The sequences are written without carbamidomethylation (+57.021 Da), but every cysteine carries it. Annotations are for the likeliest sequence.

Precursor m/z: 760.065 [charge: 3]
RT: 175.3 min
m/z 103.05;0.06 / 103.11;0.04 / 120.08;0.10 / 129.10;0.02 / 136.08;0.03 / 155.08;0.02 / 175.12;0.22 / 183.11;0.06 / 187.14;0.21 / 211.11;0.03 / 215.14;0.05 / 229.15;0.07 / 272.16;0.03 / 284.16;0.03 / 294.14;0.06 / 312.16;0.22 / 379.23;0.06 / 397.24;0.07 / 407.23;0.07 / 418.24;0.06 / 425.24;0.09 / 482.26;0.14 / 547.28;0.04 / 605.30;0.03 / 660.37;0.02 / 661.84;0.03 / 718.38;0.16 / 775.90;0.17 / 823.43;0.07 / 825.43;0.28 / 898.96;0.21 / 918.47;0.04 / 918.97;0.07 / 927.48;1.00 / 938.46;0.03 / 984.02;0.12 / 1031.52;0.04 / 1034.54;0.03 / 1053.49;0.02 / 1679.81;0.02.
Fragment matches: 175.12 = y1 +R, 418.24 = y3 +KD, 547.28 = y4 +E, 660.37 = y5 +I, 823.43 = y6 +Y, 938.46 = y7 +D, 1053.49 = y8 +D, 605.30 = y9^2 +R, 661.84 = y10^2 +L, 718.38 = y11^2 +L, 775.90 = y12^2 +D, 825.43 = y13^2 +V, 898.96 = y14^2 +F, 927.48 = y15^2 +G, 984.02 = y16^2 +L, 1034.54 = y17^2 +T, 211.11 = b2 +[Gln->pyro-Glu]-QV, 312.16 = b3 +T, 425.24 = b4 +L, 482.26 = b5 +G, 918.47 = y15-18^2, 918.97 = y15-17^2, 294.14 = b3-18, 407.23 = b4-18, 183.11 = a2, 284.16 = a3, 397.24 = a4, 187.14 = int. TL-28, 215.14 = int. TL, 272.16 = int. TLG, 120.08 = immonium F, 136.08 = immonium Y
Top hit: [Gln->pyro-Glu]-QVTLGFVDLLRDDYIEKDR
Est. probability: 0.99
Other candidates: none found
PTMs: cyclisation to pyroglutamate on the N-terminus | Formula: C102H160N26O33 | Calculated mass: 2277.1641 Da | Explained intensity: 92% | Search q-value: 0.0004 | From protein: Ribulose bisphosphate carboxylase large chain (rbcL, P34915) | Position in protein: 340-358 | Protein's organism: Physcomitrium patens | Measured neutral mass: 2277.173 Da | Stretches of unproven order: Q1-V2, K17-D18

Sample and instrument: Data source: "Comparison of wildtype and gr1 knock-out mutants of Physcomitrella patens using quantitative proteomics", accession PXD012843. The specimen is from Physcomitrium patens. Experimental condition: material: protonema; treatment: low light; mixed genotypes: wild type background (plastid roGFP2 sensor line) and gr1 knockout. Digestion: trypsin. The instrument was Q Exactive, and the fragmentation method was HCD.